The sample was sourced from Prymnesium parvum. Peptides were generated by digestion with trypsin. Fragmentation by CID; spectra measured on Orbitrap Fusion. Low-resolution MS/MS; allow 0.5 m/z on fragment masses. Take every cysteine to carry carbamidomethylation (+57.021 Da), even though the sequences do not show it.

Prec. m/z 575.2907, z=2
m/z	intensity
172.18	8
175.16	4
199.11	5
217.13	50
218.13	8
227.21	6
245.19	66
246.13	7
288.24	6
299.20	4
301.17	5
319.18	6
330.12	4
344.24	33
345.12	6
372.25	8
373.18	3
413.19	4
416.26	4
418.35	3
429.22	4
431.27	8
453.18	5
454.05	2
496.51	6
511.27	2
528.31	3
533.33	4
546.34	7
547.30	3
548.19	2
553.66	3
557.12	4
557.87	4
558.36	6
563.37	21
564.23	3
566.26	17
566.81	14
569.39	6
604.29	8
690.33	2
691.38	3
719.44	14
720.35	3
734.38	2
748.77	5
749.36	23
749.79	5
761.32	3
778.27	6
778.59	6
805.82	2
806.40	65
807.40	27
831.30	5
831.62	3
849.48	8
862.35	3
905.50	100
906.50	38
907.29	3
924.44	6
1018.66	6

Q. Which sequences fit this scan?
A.
- MLVSDADVTAK | 99%

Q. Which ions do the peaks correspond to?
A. 905.50 -> y9, 245.19 -> b2, 806.40 -> y8, 217.13 -> a2, 906.50 -> y9 isotope, 344.24 -> b3, 807.40 -> y8 isotope, 566.26 -> parent-H2O++, 719.44 -> y7, 431.27 -> b4, 604.29 -> y6, 546.34 -> b5, 227.21 -> b2-H2O, 1018.66 -> y10, 319.18 -> y3, 533.33 -> y5, 413.19 -> b4-H2O, 720.35 -> y7 isotope, 418.35 -> y4, 547.30 -> b5 isotope, 528.31 -> b5-H2O

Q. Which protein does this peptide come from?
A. SUI1 domain-containing protein (AB1Y20_000443, A0AB34K853), residues 161 to 171.

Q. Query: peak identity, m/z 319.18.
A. That peak, m/z 319.18, is y3: the last 3 residues (TAK), charge 1+.

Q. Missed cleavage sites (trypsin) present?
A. Missed sites: 0.

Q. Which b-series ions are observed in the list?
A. b2, b3, b4 and b5.